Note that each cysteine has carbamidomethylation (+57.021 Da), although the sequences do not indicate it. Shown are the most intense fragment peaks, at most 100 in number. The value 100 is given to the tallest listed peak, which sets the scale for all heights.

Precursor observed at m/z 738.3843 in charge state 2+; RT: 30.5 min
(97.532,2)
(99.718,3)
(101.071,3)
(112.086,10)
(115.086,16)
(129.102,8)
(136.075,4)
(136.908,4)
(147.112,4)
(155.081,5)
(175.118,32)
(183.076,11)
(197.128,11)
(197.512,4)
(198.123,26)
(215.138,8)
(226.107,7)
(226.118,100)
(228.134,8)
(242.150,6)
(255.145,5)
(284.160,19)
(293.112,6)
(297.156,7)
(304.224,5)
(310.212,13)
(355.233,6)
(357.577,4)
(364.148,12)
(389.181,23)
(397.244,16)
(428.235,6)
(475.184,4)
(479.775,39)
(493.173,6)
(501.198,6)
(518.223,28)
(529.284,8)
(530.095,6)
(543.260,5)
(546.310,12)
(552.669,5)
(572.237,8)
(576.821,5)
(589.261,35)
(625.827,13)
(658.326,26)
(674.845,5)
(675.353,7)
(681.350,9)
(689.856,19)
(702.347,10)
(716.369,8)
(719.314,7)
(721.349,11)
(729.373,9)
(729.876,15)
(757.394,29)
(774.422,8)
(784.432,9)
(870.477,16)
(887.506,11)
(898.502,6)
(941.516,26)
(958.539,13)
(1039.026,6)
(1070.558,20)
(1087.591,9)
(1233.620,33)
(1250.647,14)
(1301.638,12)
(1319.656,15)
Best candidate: (+26.02)-AQYEALVETNRR, fairly high
Modifications: an acetaldehyde adduct on the N-terminus; Precursor mass error: +0.8 ppm; Share of listed intensity explained: 70%; Cleavages seen: 9 of 11; Residues whose order the peaks leave open: T9-R11
Matched peaks: 101.071 = immonium Q, 112.086 = immonium R-NH3, 136.075 = immonium Y, 175.118 = y1+, 198.123 = a2+, 226.118 = b2+, 293.112 = internal-YE, 364.148 = internal-YEA, 389.181 = b3+, 428.235 = y3-NH3+, 479.775 = y8++, 501.198 = b4-NH3+, 518.223 = b4+, 529.284 = y4-NH3+, 546.310 = y4+, 572.237 = b5-NH3+, 589.261 = b5+, 625.827 = y10++, 658.326 = y5-NH3+, 675.353 = y5+, 689.856 = y11++, 702.347 = b6+, 729.373 = prec-H2O++, 729.876 = prec-NH3++, 757.394 = y6-NH3+, 774.422 = y6+, 870.477 = y7-NH3+, 887.506 = y7+, 941.516 = y8-NH3+, 958.539 = y8+, 1070.558 = y9-NH3+, 1087.591 = y9+, 1233.620 = y10-NH3+, 1250.647 = y10+, 1301.638 = b11+

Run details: Organism(s): Prevotella intermedia ATCC 25611 = DSM 20706. Sample details: strain: ATCC 25611; medium: brain-heart infusion and tryptic soy broth with hemin, vitamin K and cysteine; time: 24 h growth. The digest was prepared with trypsin. Instrument = Orbitrap Fusion Lumos.